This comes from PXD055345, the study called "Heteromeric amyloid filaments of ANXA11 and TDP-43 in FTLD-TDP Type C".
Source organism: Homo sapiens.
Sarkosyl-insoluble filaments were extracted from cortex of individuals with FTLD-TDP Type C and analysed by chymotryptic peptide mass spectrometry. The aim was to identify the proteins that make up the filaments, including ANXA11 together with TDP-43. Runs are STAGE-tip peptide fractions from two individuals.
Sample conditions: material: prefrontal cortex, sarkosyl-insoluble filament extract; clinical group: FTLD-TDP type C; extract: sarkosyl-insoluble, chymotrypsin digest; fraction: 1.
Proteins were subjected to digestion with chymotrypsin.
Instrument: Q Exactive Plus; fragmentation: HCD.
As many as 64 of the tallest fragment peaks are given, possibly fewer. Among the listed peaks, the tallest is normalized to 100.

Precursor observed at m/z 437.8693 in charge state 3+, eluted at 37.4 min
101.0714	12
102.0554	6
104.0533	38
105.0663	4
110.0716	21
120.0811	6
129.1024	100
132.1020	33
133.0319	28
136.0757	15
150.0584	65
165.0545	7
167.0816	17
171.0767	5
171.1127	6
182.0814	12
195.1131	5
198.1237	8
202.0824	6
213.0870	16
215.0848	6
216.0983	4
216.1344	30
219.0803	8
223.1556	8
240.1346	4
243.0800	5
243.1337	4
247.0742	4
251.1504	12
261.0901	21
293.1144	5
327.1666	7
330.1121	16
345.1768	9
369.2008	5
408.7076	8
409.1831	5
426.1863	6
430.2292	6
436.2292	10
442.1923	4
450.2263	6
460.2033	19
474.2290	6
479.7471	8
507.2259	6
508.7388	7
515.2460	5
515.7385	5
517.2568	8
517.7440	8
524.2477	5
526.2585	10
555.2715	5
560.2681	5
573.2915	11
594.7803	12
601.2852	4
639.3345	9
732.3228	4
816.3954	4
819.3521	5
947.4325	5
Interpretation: SKEDLKDMSQM
How sure: 99%
Precursor mass error: +1.1 ppm | Share of listed intensity explained: 35% | Bonds covered: 8 of 10 | From protein: Protein-arginine deiminase type-2 (PADI2, Q9Y2J8) | Protein positions: 174-184 | Protein's organism: Homo sapiens | Termini: one end was not made by the enzyme | Order not shown by the fragments: S1-K2, K6-D7
Marked peaks: 150.0584 y(1)+ | 104.0533 immonium M | 216.1344 b(2)+ | 261.0901 y(2)-NH3+ | 460.2033 b(4)+ | 101.0714 immonium Q | 573.2915 b(5)+ | 345.1768 b(3)+ | 198.1237 b(2)-H2O+ | 408.7076 b(7)++ | 517.7440 b(9)++ | 508.7388 b(9)-H2O++ | 327.1666 b(3)-H2O+ | 474.2290 b(8)++ | 102.0554 immonium E | 555.2715 b(5)-H2O+ | 442.1923 b(4)-H2O+